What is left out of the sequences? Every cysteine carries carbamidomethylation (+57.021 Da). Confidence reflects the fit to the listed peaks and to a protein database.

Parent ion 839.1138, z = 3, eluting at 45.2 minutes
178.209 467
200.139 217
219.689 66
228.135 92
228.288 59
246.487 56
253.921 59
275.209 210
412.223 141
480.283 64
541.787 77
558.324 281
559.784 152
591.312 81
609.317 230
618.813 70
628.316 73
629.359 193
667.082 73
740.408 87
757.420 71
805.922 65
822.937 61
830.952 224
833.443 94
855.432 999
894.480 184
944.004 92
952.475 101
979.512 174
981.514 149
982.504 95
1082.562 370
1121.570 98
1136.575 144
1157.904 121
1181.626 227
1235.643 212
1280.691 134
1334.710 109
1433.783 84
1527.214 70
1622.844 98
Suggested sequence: NILDRQDPPSVVVTSHQAPGEKK
How sure: 99%
Monoisotopic mass: 2514.3190 Da | Bonds covered: 14 of 22 | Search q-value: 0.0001 | Observed mass: 2514.320 Da | Residues whose order the peaks leave open: N1-I2, L3-Q6, P9-S10, P19-E21
Ions assigned:
a2: 200.139
b2: 228.135
y2: 275.209
int. PGEK: 412.223
int. PPSVV: 480.283
y10²⁺: 541.787
y5: 558.324
b10-H2O²⁺: 559.784
y11²⁺: 591.312
b11-H2O²⁺: 609.317
y6: 629.359
b6: 740.408
y7: 757.420
y16²⁺: 830.952
precursor-NH3³⁺: 833.443
b7: 855.432
y8: 894.480
b17²⁺: 944.004
b8: 952.475
b18²⁺: 979.512
y9: 981.514
y10: 1082.562
b10: 1136.575
y11: 1181.626
b11: 1235.643
y12: 1280.691
b12: 1334.710
b13: 1433.783

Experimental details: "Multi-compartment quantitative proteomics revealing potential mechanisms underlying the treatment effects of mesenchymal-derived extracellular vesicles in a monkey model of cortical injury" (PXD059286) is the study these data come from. The sample comes from Macaca mulatta. Conditions of this sample: material: depleted plasma; health: cortical injury of primary motor cortex; time: 14 days after injury (before second infusion). The sample was digested using trypsin. The spectra come from Orbitrap Fusion Lumos, and fragmentation was by HCD.